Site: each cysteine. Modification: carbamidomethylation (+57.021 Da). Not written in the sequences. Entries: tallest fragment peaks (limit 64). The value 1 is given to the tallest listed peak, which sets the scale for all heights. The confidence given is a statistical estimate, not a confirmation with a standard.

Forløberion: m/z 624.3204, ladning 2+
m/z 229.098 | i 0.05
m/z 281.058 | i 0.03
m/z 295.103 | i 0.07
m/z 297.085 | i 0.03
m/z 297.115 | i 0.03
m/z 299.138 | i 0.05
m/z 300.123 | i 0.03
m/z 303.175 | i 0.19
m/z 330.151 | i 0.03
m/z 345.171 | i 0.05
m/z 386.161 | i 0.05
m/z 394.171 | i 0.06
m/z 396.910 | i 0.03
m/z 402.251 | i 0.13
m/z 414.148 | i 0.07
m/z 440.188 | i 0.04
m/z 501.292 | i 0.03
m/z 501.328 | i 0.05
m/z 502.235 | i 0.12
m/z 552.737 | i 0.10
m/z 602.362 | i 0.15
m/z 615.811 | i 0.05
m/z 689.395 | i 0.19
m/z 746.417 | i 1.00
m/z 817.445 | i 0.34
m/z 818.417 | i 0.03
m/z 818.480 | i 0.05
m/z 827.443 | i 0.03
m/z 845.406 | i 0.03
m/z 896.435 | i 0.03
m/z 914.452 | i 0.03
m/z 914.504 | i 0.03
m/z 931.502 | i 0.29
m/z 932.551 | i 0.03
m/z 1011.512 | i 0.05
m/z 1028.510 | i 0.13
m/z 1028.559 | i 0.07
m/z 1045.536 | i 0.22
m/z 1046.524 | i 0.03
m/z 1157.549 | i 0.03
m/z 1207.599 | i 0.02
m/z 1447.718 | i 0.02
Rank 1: TTNNAGSTVVQR (confidence 0.99)
Mods: none
Monoisotopic mass: 1246.6266 Da
Mass error: -0.3 ppm
Intensity explained: 70%
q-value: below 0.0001
Precursor neutral mass: 1246.626 Da
What each peak is: 299.138 -> b3-H2O, 300.123 -> b3-NH3, 303.175 -> y2, 402.251 -> y3, 502.235 -> b5, 602.362 -> y5, 615.811 -> parent-NH3(2+), 689.395 -> y6, 746.417 -> y7, 817.445 -> y8, 914.452 -> y9-NH3, 931.502 -> y9, 1028.510 -> y10-NH3, 1045.536 -> y10

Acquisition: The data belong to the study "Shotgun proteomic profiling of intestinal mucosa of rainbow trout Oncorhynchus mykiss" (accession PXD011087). Organism: Oncorhynchus mykiss. Sample details: material: posterior intestinal mucosa; treatment: mock exposure (sterile tryptic soya broth); time: 3 days post exposure; extract: FASP tryptic digest. Protein digestion was performed with trypsin. The experiment used TripleTOF 5600 as its mass spectrometer.